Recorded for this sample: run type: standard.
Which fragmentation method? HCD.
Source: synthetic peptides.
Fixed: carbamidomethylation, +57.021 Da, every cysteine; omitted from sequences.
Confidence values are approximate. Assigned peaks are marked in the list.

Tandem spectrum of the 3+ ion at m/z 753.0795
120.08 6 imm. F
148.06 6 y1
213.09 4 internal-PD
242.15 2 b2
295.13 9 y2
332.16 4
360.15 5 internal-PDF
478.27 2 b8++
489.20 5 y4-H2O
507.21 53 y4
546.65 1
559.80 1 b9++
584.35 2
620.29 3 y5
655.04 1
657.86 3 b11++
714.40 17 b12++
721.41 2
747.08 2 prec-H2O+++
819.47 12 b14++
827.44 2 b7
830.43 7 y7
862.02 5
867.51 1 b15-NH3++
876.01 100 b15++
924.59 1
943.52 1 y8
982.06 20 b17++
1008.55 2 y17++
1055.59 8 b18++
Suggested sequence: LQDSRNLKYPVLPLLPDFE
Probability correct: 99%
Molecular formula: C105H165N25O30; Mass error: +0.6 ppm; Explained intensity: 94%; Cleavages seen: 10 of 18; Order taken from the database: L1-Q2, D3-L7, P10-V11, P13-L14, P16-D17